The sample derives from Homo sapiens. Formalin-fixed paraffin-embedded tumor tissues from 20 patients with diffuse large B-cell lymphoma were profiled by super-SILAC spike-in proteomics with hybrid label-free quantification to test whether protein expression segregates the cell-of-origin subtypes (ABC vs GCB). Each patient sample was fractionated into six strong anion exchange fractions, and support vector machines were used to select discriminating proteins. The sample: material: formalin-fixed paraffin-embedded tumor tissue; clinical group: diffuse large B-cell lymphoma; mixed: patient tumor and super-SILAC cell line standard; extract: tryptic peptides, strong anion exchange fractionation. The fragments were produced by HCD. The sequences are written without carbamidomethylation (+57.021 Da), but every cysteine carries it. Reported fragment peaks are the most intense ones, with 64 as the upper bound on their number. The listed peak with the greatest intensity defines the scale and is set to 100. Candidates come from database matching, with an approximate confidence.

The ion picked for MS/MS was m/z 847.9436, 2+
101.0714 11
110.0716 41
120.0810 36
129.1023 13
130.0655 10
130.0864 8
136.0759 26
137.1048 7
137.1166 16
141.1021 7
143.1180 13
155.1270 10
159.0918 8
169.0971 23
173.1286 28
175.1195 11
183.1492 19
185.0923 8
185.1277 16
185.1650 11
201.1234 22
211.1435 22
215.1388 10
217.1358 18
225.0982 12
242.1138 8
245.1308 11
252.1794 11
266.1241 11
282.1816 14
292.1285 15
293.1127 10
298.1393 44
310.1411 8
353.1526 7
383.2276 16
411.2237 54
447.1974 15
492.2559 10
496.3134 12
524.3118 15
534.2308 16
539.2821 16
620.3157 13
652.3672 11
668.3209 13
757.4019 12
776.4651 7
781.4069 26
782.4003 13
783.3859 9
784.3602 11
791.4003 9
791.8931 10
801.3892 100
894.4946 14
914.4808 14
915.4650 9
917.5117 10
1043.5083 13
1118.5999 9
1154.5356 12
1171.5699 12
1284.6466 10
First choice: LPAELQELPGLSHQY
ID confidence: 99%
Mods: none
Formula: C77H119N19O24
Calculated monoisotopic mass: 1693.8675 Da
Error: +3.0 ppm
Intensity explained: 73%
Backbone bonds with an ion: 12 of 14
Protein match: DNA repair nuclease/redox regulator APEX1 (APEX1, P27695)
Residues: 104-118
Measured neutral mass: 1693.873 Da
Residues the ladder does not order: P9-L11
Identified fragments:
101.0714 11 <Imm-Q>
110.0716 41 <Imm-H>
120.0810 36 <?>
129.1023 13 <?>
130.0655 10 <?>
130.0864 8 <?>
136.0759 26 <Imm-Y>
137.1048 7 <?>
137.1166 16 <?>
141.1021 7 <int PA-28>
143.1180 13 <?>
155.1270 10 <?>
159.0918 8 <?>
169.0971 23 <int PA>
173.1286 28 <int LS-28>
175.1195 11 <?>
183.1492 19 <a2>
185.0923 8 <?>
185.1277 16 <?>
185.1650 11 <?>
201.1234 22 <int LS>
211.1435 22 <b2>
215.1388 10 <?>
217.1358 18 <?>
225.0982 12 <int SH>
242.1138 8 <?>
245.1308 11 <?>
252.1794 11 <?>
266.1241 11 <int HQ>
282.1816 14 <b3>
292.1285 15 <y2-18>
293.1127 10 <y2-17>
298.1393 44 <int PAE>
310.1411 8 <y2>
353.1526 7 <?>
383.2276 16 <a4>
411.2237 54 <b4>
447.1974 15 <y3>
492.2559 10 <int PGLSH>
496.3134 12 <a5>
524.3118 15 <b5>
534.2308 16 <y4>
539.2821 16 <int PAELQ>
620.3157 13 <int PGLSHQ>
652.3672 11 <b6>
668.3209 13 <int PAELQE>
757.4019 12 <b14^2>
776.4651 7 <?>
781.4069 26 <b7>
782.4003 13 <y14-18^2>
783.3859 9 <y7-18>
784.3602 11 <y7-17>
791.4003 9 <y14^2>
791.8931 10 <?>
801.3892 100 <y7>
894.4946 14 <b8>
914.4808 14 <y8>
915.4650 9 <?>
917.5117 10 <?>
1043.5083 13 <y9>
1118.5999 9 <?>
1154.5356 12 <y10-17>
1171.5699 12 <y10>
1284.6466 10 <y11>